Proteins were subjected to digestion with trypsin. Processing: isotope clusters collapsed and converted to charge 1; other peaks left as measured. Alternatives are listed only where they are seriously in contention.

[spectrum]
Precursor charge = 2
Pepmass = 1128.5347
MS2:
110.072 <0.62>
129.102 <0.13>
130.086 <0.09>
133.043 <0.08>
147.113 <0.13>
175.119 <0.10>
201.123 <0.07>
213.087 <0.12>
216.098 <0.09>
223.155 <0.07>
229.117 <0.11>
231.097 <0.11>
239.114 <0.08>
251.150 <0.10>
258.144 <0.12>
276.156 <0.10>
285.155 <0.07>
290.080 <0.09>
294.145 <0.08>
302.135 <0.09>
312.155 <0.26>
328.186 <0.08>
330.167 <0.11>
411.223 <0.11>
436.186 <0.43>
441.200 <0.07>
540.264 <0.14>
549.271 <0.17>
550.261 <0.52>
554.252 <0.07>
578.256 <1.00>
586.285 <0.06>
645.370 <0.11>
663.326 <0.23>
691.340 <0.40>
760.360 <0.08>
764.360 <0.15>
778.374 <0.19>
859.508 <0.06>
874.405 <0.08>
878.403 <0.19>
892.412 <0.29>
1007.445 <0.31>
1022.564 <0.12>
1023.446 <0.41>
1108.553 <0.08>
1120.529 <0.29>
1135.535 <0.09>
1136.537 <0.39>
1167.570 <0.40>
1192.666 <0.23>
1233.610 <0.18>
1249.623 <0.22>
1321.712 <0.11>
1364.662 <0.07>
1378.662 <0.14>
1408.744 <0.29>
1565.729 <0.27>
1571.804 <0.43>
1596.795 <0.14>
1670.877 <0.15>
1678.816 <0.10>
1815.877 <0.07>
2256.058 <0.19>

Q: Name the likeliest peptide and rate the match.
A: [-17.0265]-QVTEHLSNMLIENTNLC[+57.0215]EK
Estimated probability: 99%
Could also be: n/a

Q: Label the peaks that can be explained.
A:
110.07 imm. H
129.10 y1-H2O
130.09 y1-NH3
133.04 imm. C(cam)
147.11 y1
201.12 int VT
213.09 int TE-H2O
216.10 int NT
223.16 int HL-CO
231.10 int TE
251.15 int HL
258.14 y2-H2O
276.16 y2
290.08 int C[+57.0215]E
294.15 b3-H2O
312.16 b3
330.17 int VTE
436.19 y3
441.20 b4
549.27 y4
550.26 a5
578.26 b5
691.34 b6
760.36 b7-H2O
764.36 y6
778.37 b7
874.41 b8-H2O
878.40 y7
892.41 b8
1007.45 y8
1023.45 b9
1120.53 y9
1136.54 b10
1233.61 y10
1249.62 b11
1364.66 y11
1378.66 b12
1565.73 y13
1678.82 y14
1815.88 y15
2256.06 p

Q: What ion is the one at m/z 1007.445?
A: The peak at m/z 1007.445 is y8: the last 8 residues (ENTNLCEK), charge 1+.

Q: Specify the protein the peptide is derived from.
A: SFRICE_011331 (SFRICE_011331, A0A2H1WQ29, Spodoptera frugiperda), residues 404 to 422; the same sequence is also encoded elsewhere (other genes: 2).